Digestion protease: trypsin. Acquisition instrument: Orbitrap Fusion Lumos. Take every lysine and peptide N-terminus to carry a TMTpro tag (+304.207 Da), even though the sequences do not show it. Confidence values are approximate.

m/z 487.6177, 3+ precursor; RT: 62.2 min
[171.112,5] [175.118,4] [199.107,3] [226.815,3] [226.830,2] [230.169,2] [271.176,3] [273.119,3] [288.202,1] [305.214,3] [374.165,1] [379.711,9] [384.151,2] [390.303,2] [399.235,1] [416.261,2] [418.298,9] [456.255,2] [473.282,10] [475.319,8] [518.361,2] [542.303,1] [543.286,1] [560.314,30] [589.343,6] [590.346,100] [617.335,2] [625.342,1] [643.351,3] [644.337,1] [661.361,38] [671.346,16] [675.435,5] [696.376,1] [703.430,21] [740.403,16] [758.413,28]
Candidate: LGDLPTSGQIR - high
PTMs: only the fixed ones; Formula: C57[13C]7H110N16[15N]2O20; Calculated monoisotopic mass: 1459.8319 Da; Precursor error: -0.5 ppm; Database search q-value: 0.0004; Precursor neutral mass: 1459.831 Da; Order taken from the database: none
Peaks accounted for: y1+ (175.118) | y2+ (288.202) | y3+ (416.261) | y4+ (473.282) | y5+ (560.314) | y6+ (661.361) | y7+ (758.413) | y7++ (379.711) | b1+ (418.298) | b2+ (475.319) | b3+ (590.346) | b4+ (703.430) | y2-NH3+ (271.176) | y3-NH3+ (399.235) | y4-NH3+ (456.255) | y5-H2O+ (542.303) | y5-NH3+ (543.286) | y6-H2O+ (643.351) | y6-NH3+ (644.337) | y7-H2O+ (740.403) | a1+ (390.303) | a4+ (675.435) | internal-PT-CO (171.112) | internal-PT (199.107) | internal-SGQ (273.119) | internal-TSGQ (374.165) | whole tag (305.214)